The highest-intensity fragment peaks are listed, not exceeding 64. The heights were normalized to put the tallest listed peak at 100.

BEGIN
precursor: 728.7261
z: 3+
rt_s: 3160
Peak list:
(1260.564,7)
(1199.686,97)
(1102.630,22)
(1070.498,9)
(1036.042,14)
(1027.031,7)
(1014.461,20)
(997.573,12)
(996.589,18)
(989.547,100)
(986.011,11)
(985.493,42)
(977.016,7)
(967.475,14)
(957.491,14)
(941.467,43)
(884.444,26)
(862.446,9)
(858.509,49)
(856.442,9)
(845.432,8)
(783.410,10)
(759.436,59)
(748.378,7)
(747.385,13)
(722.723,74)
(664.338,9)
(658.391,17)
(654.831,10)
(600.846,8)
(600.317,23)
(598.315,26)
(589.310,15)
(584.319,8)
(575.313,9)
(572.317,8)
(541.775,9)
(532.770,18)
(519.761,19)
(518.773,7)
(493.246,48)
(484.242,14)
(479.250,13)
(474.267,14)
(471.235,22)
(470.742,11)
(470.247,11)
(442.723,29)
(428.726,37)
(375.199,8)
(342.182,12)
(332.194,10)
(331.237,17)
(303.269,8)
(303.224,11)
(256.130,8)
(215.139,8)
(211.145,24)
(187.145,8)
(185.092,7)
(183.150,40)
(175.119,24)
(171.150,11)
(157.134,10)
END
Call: ITGGRDFHTPIMVTK(+56.03)VAER - 0.90
Modified residues: propionylation on K15 | Molecular formula: C96H158N28O28S | Share of listed intensity explained: 69% | Cleavages seen: 14 of 18 | Protein match: PDZ and LIM domain protein 2 (PDLIM2, Q96JY6) | Position in protein: 17-35 | Species: Homo sapiens | Observed mass: 2183.156 Da | Residues whose order the peaks leave open: G3-D6, A17-E18
Annotated peaks: 175.12 [y1] | 183.15 [int(PI-CO)] | 187.15 [a2] | 211.15 [int(PI)] | 215.14 [b2] | 342.18 [int(PIM)] | 375.20 [y3] | 442.72 [b8²⁺] | 474.27 [y4] | 484.24 [b9-H2O²⁺] | 493.25 [b9²⁺] | 532.77 [b10-H2O²⁺] | 541.78 [b10²⁺] | 572.32 [a6] | 589.31 [b11-H2O²⁺] | 598.32 [b11²⁺] | 600.32 [b6] | 654.83 [b12-H2O²⁺] | 658.39 [y5] | 722.72 [parent-H2O³⁺] | 747.39 [b7] | 759.44 [y6] | 856.44 [a8] | 858.51 [y7] | 884.44 [b8] | 957.49 [a9] | 967.48 [b9-H2O] | 985.49 [b9] | 989.55 [y8] | 1027.03 [y18-H2O²⁺] | 1036.04 [y18²⁺] | 1102.63 [y9] | 1199.69 [y10]

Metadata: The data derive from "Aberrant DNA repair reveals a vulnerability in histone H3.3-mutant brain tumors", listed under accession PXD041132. This sample is of Homo sapiens origin. Conditions of this sample: strain: U2OS; material: cells (histone gel bands from total extract). The digest was prepared with trypsin. Fragmentation by HCD; spectra measured on Q Exactive HF.